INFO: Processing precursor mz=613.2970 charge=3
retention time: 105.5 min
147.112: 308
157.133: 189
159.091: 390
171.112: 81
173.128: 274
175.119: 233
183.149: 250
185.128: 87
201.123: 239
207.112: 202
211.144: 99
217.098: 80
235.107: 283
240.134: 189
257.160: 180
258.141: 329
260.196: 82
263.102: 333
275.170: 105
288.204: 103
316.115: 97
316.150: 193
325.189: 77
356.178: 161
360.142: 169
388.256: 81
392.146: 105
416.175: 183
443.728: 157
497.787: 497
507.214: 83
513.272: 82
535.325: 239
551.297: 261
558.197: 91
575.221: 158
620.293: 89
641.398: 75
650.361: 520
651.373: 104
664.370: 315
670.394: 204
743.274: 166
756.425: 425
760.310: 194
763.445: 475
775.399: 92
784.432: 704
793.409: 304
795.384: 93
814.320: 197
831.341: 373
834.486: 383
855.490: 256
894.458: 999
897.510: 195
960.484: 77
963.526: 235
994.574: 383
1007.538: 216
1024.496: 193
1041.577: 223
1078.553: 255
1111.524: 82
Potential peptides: {"AANNM[Oxidation]GANAITEEFLQK": "50%", "AANNM[Oxidation]GANALTEEFLQK": "50%"}
The I/L forms fit the peaks equally well.
Marked peaks (best match):
y7 894.458
b9 831.341
y2-17 258.141
y5 664.370
y1 147.112
y6 793.409
y4 535.325
y8 1007.538
b9-17 814.320
b8 760.310
y2-18 257.160
int(TEE) 360.142
b8-17 743.274
b6 575.221
y2 275.170
y6-18 775.399
b6-17 558.197
y3 388.256
Probably co-isolated: FDEAIVNYVR (2+), giving y1 175.119, b2 263.102, b3 392.146, y4 551.297, y5 650.361, y6 763.445, y7 834.486, y8 963.526, y9 1078.553

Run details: The digestion used trypsin. Fragmentation was carried out by HCD.